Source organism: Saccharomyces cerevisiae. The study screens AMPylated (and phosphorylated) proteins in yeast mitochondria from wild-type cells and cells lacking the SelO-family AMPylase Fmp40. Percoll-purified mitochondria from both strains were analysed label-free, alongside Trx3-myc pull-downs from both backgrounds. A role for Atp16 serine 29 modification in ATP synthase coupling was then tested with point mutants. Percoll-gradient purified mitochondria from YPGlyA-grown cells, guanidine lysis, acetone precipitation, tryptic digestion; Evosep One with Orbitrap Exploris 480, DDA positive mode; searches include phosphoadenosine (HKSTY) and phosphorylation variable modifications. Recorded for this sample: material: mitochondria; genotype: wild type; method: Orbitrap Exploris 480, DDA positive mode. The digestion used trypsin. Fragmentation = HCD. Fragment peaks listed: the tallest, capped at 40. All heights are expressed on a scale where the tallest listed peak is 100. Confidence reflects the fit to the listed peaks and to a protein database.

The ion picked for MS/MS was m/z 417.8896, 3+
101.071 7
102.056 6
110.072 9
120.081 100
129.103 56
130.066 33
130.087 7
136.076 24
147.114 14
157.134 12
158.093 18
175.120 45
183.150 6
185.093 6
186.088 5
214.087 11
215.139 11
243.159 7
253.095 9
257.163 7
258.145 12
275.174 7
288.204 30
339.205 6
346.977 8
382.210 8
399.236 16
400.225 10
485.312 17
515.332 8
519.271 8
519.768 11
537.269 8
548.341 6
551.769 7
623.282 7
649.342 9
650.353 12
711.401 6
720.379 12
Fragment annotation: y1 +K = 147.114; y2 +Q = 275.174; y4 +PL = 485.312; y4++ = 243.159; y1-H2O = 129.103; y1-NH3 = 130.087; y2-H2O = 257.163; y2-NH3 = 258.145; imm(Q) = 101.071; imm(H) = 110.072
Top hit: VDHQWTPLQK, 90%
Modified residues: none | Formula: C57H86N16O16 | Explained intensity: 24% | Bonds covered: 3 of 9 | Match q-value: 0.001 | Measured neutral mass: 1250.647 Da | Order not shown by the fragments: V1-T6, P7-L8